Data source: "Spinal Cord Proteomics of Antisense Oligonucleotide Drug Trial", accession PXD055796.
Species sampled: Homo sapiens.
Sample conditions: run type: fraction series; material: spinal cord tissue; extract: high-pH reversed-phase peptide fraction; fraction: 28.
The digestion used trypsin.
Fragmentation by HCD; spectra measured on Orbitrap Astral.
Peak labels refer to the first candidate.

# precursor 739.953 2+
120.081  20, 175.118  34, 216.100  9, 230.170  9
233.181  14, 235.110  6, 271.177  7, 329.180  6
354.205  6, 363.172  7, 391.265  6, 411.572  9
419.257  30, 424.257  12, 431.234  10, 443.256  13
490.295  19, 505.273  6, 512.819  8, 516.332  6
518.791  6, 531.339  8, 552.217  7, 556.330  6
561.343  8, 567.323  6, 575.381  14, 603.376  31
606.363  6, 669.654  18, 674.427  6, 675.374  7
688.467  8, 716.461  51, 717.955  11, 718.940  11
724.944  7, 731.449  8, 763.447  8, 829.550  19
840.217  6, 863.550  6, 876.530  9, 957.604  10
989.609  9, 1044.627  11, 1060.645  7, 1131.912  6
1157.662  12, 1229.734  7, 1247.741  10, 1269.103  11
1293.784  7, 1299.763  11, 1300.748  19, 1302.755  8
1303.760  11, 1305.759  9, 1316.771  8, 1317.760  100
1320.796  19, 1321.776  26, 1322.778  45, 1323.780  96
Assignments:
y1 +R	175.12
y6	763.45
y7 +I	876.53
y8 +I	989.61
y9 +A	1060.65
b1 +[TMTpro]-N	419.26
b2 +A	490.30
b3 +I	603.38
b4 +I	716.46
b5 +I	829.55
b6 +Q	957.60
b7 +S	1044.63
y2-17	271.18
y4-17	505.27
a1	391.27
a3	575.38
a4	688.47
parent-17^2	731.45
internal IQS	329.18
F immonium	120.08
Sequences that fit:
#1 [TMTpro]-NAIIIQSFIR (99%)
Formula: C62[13C]7H116N16[15N]2O17; Theoretical neutral mass: 1477.8941 Da; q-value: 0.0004; Organism: Homo sapiens; Observed mass: 1477.891 Da; Stretches of unproven order: F8-I9